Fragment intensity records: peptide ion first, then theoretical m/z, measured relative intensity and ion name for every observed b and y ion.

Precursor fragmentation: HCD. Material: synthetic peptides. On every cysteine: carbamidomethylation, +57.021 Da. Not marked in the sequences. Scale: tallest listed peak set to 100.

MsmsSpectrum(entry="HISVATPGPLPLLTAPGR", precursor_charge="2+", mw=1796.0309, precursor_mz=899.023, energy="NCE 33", mzs=[175.119,251.150,329.193,338.182,400.230,437.251,501.278,508.288,594.859,609.336,614.362,763.410,824.499,973.547,1034.636,1091.657,1188.710,1289.758,1360.795,1459.863,1468.852,1546.895,1659.979], intensities=[2,60,7,13,4,9,3,16,5,15,2,1,10,1,7,9,100,22,22,8,1,36,2], annotation=["y_1","b_2","y_3","b_3","y_4","b_4","y_5","b_5","y_12^2","b_6","y_6","b_8","y_8","b_10","y_10","y_11","y_12","y_13","y_14","y_15","b_15","y_16","y_17"])

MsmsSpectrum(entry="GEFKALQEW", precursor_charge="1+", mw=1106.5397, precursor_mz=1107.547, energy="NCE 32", mzs=[187.071,205.097,334.140,462.235,533.272,646.356,774.414,903.457,921.483], intensities=[8,6,18,17,100,58,28,18,10], annotation=["b_2","y_1","y_2","b_4","b_5","b_6","y_6","b_8","y_7"])

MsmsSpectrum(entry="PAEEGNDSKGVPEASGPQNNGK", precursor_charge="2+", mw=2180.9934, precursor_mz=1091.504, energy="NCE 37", mzs=[169.097,204.134,298.140,318.177,432.220,657.331,713.274,714.353,801.385,872.422,985.422,1084.491,1098.517,1254.607], intensities=[22,20,35,30,23,41,31,44,37,25,52,22,100,21], annotation=["b_2","y_2","b_3","y_3","y_4","y_6","b_7","y_7","y_8","y_9","b_10","b_11","y_11","y_13"])

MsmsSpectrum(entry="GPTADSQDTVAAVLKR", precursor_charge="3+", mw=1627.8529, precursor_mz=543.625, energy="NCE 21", mzs=[155.081,175.119,256.129,327.166,329.224,416.298,442.193,515.366,550.825,586.404,594.341,651.854,657.441,687.373,737.897], intensities=[27,7,23,9,8,6,7,6,7,7,35,100,11,99,95], annotation=["b_2","y_1","b_3","b_4","y_6^2","y_3","b_5","y_4","y_10^2","y_5","y_11^2","y_12^2","y_6","y_13^2","y_14^2"])

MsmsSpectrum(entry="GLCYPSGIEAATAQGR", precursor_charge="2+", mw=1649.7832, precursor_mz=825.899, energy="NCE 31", mzs=[171.113,175.119,232.140,331.143,360.199,431.236,494.207,532.284,579.299,591.260,603.321,660.831,674.358,678.292,735.313,803.401,848.397,916.485,973.506,1060.538,1157.591,1320.654,1480.685], intensities=[5,1,3,44,2,3,1,6,18,1,7,8,11,1,1,19,1,5,11,13,100,10,1], annotation=["b_2","y_1","y_2","b_3","y_3","y_4","b_4","y_5","y_12^2","b_5","y_6","y_13^2","y_7","b_6","b_7","y_8","b_8","y_9","y_10","y_11","y_12","y_13","y_14"])

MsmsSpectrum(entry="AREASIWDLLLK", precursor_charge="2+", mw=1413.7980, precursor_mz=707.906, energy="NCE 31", mzs=[147.113,228.146,260.197,357.188,373.281,407.714,428.225,465.227,486.365,515.257,521.769,578.311,601.392,628.341,634.854,672.388,787.471,814.421,900.555,929.448,987.587,1042.532,1058.625,1155.616,1187.667,1268.700], intensities=[52,4,67,3,20,3,2,43,36,3,29,10,6,19,2,1,6,8,2,100,2,60,3,63,5,29], annotation=["y_1","b_2","y_2","b_3","y_3","b_7^2","b_4","b_8^2","y_4","b_5","b_9^2","b_10^2","y_5","b_6","b_11^2","y_11^2","y_6","b_7","y_7","b_8","y_8","b_9","y_9","b_10","y_10","b_11"])

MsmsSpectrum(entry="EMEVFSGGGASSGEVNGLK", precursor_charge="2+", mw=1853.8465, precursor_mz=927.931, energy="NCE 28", mzs=[147.113,261.090,390.133,431.261,489.201,530.330,636.270,716.394,803.426,890.458,961.495,1018.516,1075.538,1132.559,1219.591,1366.660], intensities=[7,14,57,8,28,8,9,9,11,33,10,27,33,69,100,54], annotation=["y_1","b_2","b_3","y_4","b_4","y_5","b_5","y_7","y_8","y_9","y_10","y_11","y_12","y_13","y_14","y_15"])

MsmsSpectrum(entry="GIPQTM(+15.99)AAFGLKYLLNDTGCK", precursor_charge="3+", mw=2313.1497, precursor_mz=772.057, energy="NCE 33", mzs=[147.113,171.113,268.166,307.143,364.165,465.213,580.240,606.308,662.850,691.361,694.282,715.344,754.403,764.895,800.414,807.367,835.932,909.450,920.451,933.450,959.974,1024.003,1072.529,1083.514,1084.529,1211.609,1324.693,1381.714,1528.783,1599.820,1670.857], intensities=[26,16,3,31,41,91,25,21,4,11,62,47,3,13,15,91,15,9,79,21,39,10,21,100,49,26,4,18,10,6,5], annotation=["y_1","b_2","b_3","y_2","y_3","y_4","y_5","y_10^2","y_11^2","y_12^2","y_6","b_7","b_14^2","y_13^2","y_14^2","y_7","y_15^2","y_16^2","y_8","b_9","y_17^2","y_18^2","y_19^2","y_9","b_20^2","y_10","y_11","y_12","y_13","y_14","y_15"])

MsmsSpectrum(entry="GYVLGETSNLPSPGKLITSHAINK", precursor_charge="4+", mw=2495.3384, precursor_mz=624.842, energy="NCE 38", mzs=[131.081,147.113,221.092,261.156,291.672,320.160,335.188,374.240,385.711,426.922,433.245,445.277,488.284,490.266,562.843,582.336,591.354,619.309,639.880,669.368,683.396,731.922,770.416,788.464,845.486,883.500,889.002,939.526,996.584,1032.558,1124.679,1181.700,1278.753,1365.785,1462.838], intensities=[1,10,100,34,2,57,1,12,2,1,2,12,3,1,3,8,4,1,42,9,12,33,22,6,2,12,6,4,11,4,2,4,7,2,9], annotation=["y_2^2","y_1","b_2","y_2","y_5^2","b_3","y_6^2","y_3","y_7^2","y_12^3","b_4","y_4","y_14^3","b_5","y_10^2","y_5","y_11^2","b_6","y_12^2","y_6","y_13^2","y_14^2","y_7","y_15^2","y_16^2","y_8","y_17^2","y_18^2","y_9","y_20^2","y_10","y_11","y_12","y_13","y_14"])

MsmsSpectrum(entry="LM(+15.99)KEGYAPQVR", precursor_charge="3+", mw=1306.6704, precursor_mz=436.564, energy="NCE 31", mzs=[175.119,195.114,250.153,261.127,274.187,285.672,369.678,402.246,499.299,517.752,518.264,524.283,570.336,575.286,597.800,733.399,738.349,790.421,919.463], intensities=[11,2,50,5,8,3,3,15,100,2,3,6,12,3,7,4,3,5,6], annotation=["y_1","b_3^2","y_4^2","b_2","y_2","y_5^2","b_6^2","y_3","y_4","b_9^2","b_4","y_9^2","y_5","b_5","y_10^2","y_6","b_6","y_7","y_8"])

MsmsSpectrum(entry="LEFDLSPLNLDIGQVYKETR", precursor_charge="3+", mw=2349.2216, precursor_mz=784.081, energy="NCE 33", mzs=[175.119,243.134,276.167,390.202,405.209,490.762,505.229,533.304,547.304,604.817,618.313,661.359,696.367,705.345,718.381,774.923,795.436,823.449,866.965,915.482,923.495,923.507,980.516,981.021,1054.555,1093.600,1119.076,1208.627,1321.711,1435.754,1548.838,1645.891], intensities=[13,71,21,2,11,2,14,12,7,6,2,7,22,2,24,13,13,100,46,2,21,21,58,11,15,37,2,41,17,14,2,7], annotation=["y_1","b_2","y_2","b_3","y_3","y_8^2","b_4","y_4","y_9^2","y_10^2","b_5","y_11^2","y_5","b_6","y_12^2","y_13^2","y_6","y_14^2","y_15^2","b_8","y_7","y_16^2","y_8","y_17^2","y_18^2","y_9","y_19^2","y_10","y_11","y_12","y_13","y_14"])